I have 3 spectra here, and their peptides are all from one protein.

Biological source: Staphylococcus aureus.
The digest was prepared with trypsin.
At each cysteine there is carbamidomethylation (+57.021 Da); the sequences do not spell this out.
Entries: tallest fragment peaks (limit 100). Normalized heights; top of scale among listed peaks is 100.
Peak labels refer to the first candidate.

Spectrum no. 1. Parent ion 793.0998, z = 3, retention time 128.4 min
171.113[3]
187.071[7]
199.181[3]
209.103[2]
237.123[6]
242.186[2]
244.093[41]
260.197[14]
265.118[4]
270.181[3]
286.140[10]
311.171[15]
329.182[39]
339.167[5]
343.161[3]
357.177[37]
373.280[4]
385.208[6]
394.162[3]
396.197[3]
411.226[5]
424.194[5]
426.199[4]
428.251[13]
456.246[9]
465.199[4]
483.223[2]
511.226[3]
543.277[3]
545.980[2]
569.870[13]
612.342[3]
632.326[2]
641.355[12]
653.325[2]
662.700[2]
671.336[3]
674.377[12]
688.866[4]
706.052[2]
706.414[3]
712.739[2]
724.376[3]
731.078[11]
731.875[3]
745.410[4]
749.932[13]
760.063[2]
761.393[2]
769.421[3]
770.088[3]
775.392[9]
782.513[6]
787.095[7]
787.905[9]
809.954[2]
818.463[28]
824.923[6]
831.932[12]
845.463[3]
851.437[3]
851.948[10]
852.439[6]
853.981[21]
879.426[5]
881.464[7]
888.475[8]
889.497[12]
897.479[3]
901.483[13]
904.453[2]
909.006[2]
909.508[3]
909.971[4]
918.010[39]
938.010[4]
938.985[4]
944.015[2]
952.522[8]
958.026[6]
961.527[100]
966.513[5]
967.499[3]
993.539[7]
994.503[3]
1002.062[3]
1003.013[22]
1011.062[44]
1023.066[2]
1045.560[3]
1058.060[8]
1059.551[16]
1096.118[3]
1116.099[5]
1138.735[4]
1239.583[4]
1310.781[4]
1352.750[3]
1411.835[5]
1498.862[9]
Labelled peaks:
m/z 171.11: internal-GL
m/z 187.07: b_2
m/z 209.10: internal-AH
m/z 242.19: y_2-H2O
m/z 244.09: b_3
m/z 260.20: y_2
m/z 270.18: internal-GLV
m/z 286.14: internal-DGL
m/z 329.18: a_4
m/z 339.17: b_4-H2O
m/z 357.18: b_4
m/z 373.28: y_3
m/z 385.21: internal-DGLV
m/z 428.25: a_5
m/z 456.25: b_5
m/z 543.28: b_6
m/z 569.87: y_10(2+)
m/z 653.33: b_8-H2O
m/z 671.34: b_8
m/z 706.41: y_13(2+)
m/z 731.08: y_22(3+)
m/z 749.93: y_14(2+)
m/z 769.42: y_23(3+)
m/z 782.51: y_7
m/z 787.10: precursor-H2O(3+)
m/z 809.95: y_15-NH3(2+)
m/z 818.46: y_15(2+)
m/z 845.46: y_16-NH3(2+)
m/z 851.44: a_10
m/z 853.98: y_16(2+)
m/z 879.43: b_10
m/z 889.50: y_17(2+)
m/z 909.01: y_18-H2O(2+)
m/z 909.51: y_18-H2O(2+)+i
m/z 918.01: y_18(2+)
m/z 938.99: b_20(2+)
m/z 952.52: y_19-H2O(2+)
m/z 961.53: y_19(2+)
m/z 994.50: b_21-NH3(2+)
m/z 1002.06: y_20-H2O(2+)
m/z 1003.01: b_21(2+)
m/z 1011.06: y_20(2+)
m/z 1059.55: b_22(2+)
m/z 1096.12: y_22(2+)
m/z 1116.10: b_23(2+)
m/z 1138.74: y_10
m/z 1310.78: y_12
m/z 1411.84: y_13
m/z 1498.86: y_14
Likeliest peptide: ADGLVSGAAHSTGDTVRPALQIIK
Reliability: near certain, 99%
Not ruled out: nothing close

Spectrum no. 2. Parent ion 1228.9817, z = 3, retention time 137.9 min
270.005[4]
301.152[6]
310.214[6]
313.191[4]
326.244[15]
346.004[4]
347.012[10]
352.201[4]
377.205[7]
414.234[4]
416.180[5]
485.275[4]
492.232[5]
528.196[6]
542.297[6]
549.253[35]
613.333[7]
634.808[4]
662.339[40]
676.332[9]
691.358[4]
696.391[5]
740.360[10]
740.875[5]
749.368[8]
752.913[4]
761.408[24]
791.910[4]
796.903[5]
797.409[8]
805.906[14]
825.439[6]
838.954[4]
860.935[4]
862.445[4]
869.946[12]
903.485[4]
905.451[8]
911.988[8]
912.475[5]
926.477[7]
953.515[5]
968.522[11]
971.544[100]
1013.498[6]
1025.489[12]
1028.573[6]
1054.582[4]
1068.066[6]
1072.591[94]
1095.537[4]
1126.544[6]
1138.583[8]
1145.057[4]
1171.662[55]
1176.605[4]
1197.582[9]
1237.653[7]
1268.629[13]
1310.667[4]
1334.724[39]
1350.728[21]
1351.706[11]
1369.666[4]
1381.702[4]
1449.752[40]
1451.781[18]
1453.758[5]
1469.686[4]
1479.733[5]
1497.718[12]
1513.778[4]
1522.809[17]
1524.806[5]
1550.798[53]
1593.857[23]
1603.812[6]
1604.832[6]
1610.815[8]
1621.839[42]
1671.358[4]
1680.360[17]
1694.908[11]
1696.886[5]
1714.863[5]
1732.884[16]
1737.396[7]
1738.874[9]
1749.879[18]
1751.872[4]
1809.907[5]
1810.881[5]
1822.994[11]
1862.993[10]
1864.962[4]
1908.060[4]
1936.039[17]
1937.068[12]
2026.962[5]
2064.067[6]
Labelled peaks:
m/z 301.15: internal-ATQ
m/z 310.21: internal-VLP
m/z 326.24: b_3
m/z 377.21: y_3
m/z 414.23: internal-ATQL
m/z 416.18: internal-QATD
m/z 492.23: y_4
m/z 528.20: internal-PEGED
m/z 549.25: y_5
m/z 662.34: y_6
m/z 752.91: b_14-H2O(2+)
m/z 761.41: y_7
m/z 838.95: b_16-H2O(2+)
m/z 903.49: b_17-NH3(2+)
m/z 911.99: b_17(2+)
m/z 968.52: b_18(2+)
m/z 971.54: y_9
m/z 1054.58: y_10-H2O
m/z 1068.07: b_20(2+)
m/z 1072.59: y_10
m/z 1138.58: b_10
m/z 1171.66: y_11
m/z 1237.65: b_11
m/z 1334.72: y_12
m/z 1350.73: b_12
m/z 1449.75: y_13
m/z 1451.78: b_13
m/z 1453.76: b_27-H2O(2+)
m/z 1522.81: b_14
m/z 1550.80: y_14
m/z 1593.86: b_15
m/z 1603.81: y_15-H2O
m/z 1604.83: y_15-NH3
m/z 1621.84: y_15
m/z 1671.36: y_31-H2O(2+)
m/z 1680.36: y_31(2+)
m/z 1694.91: b_16
m/z 1732.88: y_16-NH3
m/z 1749.88: y_16
m/z 1862.99: y_17
m/z 1908.06: a_18
m/z 1936.04: b_18
Likeliest peptide: IVLPEGEDERVLTAATQLQATDYVTPIVLGDETK
Reliability: near certain, 99%
Not ruled out: nothing close

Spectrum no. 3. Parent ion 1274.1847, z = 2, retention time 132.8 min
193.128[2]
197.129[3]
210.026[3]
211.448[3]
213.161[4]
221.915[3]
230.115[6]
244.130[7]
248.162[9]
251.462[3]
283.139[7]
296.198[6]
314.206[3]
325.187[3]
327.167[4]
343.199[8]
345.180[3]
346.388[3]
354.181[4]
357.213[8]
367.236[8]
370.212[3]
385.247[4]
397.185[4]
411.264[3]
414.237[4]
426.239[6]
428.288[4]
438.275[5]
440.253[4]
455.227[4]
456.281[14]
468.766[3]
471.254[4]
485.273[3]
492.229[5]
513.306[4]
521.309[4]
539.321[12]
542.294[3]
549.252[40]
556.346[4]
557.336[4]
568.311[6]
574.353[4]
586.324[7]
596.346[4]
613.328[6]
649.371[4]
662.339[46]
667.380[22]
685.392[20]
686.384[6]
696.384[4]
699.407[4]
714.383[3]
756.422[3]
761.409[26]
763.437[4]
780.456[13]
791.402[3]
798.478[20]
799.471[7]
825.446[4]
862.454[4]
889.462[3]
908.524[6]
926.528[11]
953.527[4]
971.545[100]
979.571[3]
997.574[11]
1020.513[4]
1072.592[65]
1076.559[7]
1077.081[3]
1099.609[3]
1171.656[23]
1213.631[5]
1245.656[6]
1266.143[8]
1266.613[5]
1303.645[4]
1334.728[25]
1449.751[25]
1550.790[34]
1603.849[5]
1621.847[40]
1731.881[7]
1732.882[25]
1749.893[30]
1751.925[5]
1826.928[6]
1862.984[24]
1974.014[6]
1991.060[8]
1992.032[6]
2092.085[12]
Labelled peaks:
m/z 213.16: b_2
m/z 230.12: internal-TQ
m/z 244.13: internal-TAA
m/z 248.16: y_2
m/z 296.20: b_3-H2O
m/z 314.21: b_3
m/z 325.19: internal-TQL-H2O
m/z 343.20: internal-TQL
m/z 345.18: internal-TAAT
m/z 357.21: internal-LTAA
m/z 367.24: b_4-H2O
m/z 370.21: internal-QLQ
m/z 385.25: b_4
m/z 411.26: internal-VTPI
m/z 414.24: internal-ATQL
m/z 428.29: a_5
m/z 438.28: b_5-H2O
m/z 456.28: b_5
m/z 492.23: y_4
m/z 539.32: b_6-H2O
m/z 549.25: y_5
m/z 557.34: b_6
m/z 662.34: y_6
m/z 667.38: b_7-H2O
m/z 685.39: b_7
m/z 761.41: y_7
m/z 780.46: b_8-H2O
m/z 798.48: b_8
m/z 908.52: b_9-H2O
m/z 926.53: b_9
m/z 953.53: y_9-H2O
m/z 971.55: y_9
m/z 979.57: b_10-H2O
m/z 997.57: b_10
m/z 1072.59: y_10
m/z 1171.66: y_11
m/z 1213.63: b_12
m/z 1334.73: y_12
m/z 1449.75: y_13
m/z 1550.79: y_14
m/z 1603.85: y_15-H2O
m/z 1621.85: y_15
m/z 1731.88: y_16-H2O
m/z 1732.88: y_16-NH3
m/z 1749.89: y_16
m/z 1862.98: y_17
m/z 1974.01: y_18-NH3
m/z 1991.06: y_18
m/z 2092.09: y_19
Likeliest peptide: VLTAATQLQATDYVTPIVLGDETK
Reliability: near certain, 99%
Not ruled out: nothing close

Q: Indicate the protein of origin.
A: Phosphate acetyltransferase (pta, P65862).

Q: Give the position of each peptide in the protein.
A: IVLPEGEDERVLTAATQLQATDYVTPIVLGDETK (19-52), VLTAATQLQATDYVTPIVLGDETK (29-52), ADGLVSGAAHSTGDTVRPALQIIK (118-141).

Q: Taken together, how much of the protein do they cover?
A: Sequence coverage is 18% (58 of 328 residues).